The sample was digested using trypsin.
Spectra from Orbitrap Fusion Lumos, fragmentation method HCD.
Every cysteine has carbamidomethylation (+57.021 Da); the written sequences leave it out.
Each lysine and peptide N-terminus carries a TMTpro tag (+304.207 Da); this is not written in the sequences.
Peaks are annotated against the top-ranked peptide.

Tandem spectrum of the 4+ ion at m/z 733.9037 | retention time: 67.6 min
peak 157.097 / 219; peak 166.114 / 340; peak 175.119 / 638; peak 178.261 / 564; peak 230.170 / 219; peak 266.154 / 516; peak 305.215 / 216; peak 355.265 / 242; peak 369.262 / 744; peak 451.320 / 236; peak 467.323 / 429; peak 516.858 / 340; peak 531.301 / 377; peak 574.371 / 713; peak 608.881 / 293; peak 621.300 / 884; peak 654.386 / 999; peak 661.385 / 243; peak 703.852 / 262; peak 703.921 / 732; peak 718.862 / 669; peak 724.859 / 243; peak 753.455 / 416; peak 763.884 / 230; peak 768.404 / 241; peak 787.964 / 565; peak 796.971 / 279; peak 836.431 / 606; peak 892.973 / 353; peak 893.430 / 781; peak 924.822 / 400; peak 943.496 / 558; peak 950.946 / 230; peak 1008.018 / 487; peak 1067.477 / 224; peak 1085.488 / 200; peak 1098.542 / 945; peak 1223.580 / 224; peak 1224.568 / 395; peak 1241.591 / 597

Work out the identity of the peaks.
166.114: y2 2+
175.119: y1
266.154: y4 2+
305.215: tag ion
369.262: b1 2+
467.323: b3 2+
516.858: b4 2+
531.301: y4
574.371: b5 2+
621.300: y10 2+
654.386: b6 2+
703.921: b7 2+
753.455: b8 2+
763.884: y13 2+
787.964: b9-H2O 2+
796.971: b9 2+
893.430: y15 2+
950.946: y16 2+
1098.542: y19 2+
1223.580: y10-H2O
1224.568: y10-NH3
1241.591: y10

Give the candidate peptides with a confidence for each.
KPVVDCVVSVPSFYTDAERR
Probability: 0.99
Lower-ranked matches: none